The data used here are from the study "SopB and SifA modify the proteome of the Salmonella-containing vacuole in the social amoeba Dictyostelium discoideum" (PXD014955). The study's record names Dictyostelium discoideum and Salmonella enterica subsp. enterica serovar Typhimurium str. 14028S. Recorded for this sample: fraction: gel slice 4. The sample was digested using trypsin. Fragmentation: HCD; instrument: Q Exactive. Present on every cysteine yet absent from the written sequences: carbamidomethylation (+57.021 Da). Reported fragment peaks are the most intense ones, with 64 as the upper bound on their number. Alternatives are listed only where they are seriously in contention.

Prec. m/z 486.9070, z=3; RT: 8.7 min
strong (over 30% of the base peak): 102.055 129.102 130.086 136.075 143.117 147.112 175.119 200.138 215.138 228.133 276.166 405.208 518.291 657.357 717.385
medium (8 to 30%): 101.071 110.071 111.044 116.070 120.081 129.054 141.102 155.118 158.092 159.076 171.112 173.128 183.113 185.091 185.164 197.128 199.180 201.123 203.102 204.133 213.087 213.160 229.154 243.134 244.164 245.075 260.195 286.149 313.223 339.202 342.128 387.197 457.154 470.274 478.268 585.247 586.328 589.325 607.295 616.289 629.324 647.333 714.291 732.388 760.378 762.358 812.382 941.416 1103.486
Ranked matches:
* NIKPDEDEIETR (confident, 99%)
Elemental formula: C60H99N17O25
Bond coverage: 8 of 11
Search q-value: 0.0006
Protein match: Nucleolar GTP-binding protein 2 (DDB_G0280289, Q54VK1)
Protein's organism: Dictyostelium discoideum
Order taken from the database: N1-I2, P4-E6
Fragment assignments:
102.055 Imm-E
158.092 y1-NH3
175.119 y1
200.138 a2
228.133 b2
276.166 y2
339.202 b3-NH3
342.128 PDE internal
387.197 y3-H2O
405.208 y3
457.154 PDED internal
518.291 y4
616.289 y10++
629.324 y5-H2O
647.333 y5
762.358 y6
812.382 b7
941.416 b8
1103.486 y9